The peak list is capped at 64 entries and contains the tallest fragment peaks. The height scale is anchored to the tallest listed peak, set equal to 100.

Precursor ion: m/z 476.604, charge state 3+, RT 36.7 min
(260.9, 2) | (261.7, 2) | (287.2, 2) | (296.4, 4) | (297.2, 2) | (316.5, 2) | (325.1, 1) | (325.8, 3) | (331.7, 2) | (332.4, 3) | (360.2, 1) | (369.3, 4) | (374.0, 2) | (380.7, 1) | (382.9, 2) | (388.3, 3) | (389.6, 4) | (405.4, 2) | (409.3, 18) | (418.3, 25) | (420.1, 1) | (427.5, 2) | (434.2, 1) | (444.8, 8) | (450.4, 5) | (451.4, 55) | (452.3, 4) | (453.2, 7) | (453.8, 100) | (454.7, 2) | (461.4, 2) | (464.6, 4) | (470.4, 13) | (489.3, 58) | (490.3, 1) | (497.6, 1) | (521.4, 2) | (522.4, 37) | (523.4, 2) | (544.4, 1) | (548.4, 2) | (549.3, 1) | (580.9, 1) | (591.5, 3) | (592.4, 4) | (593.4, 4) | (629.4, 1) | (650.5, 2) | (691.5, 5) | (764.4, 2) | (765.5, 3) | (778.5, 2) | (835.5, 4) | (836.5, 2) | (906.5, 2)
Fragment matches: 451.4 -> y1, 522.4 -> y2, 593.4 -> y3, 650.5 -> y4, 325.8 -> y4++, 369.3 -> y5++, 691.5 -> b4, 778.5 -> b5, 835.5 -> b6, 418.3 -> b6++, 906.5 -> b7, 453.8 -> b7++, 489.3 -> b8++, 409.3 -> b6-H2O++, 444.8 -> b7-H2O++, 452.3 -> y1 13C, 523.4 -> y2 13C, 836.5 -> b6 13C
Best hit: (+304.21)-EGAESGAAK(+304.21) - very strong
Mods: a TMTpro tag on the N-terminus and a TMTpro tag on K9
Calculated monoisotopic mass: 1426.7913 Da
Bond coverage: 5 of 8
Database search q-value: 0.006
Species: Streptomyces venezuelae

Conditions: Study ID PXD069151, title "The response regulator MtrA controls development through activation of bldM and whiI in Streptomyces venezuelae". The specimen is from Streptomyces venezuelae. Peptides were produced with trypsin as the protease. MS instrument: Orbitrap Eclipse | fragmentation: CID. The fragment scans are low resolution (about ±0.5 m/z).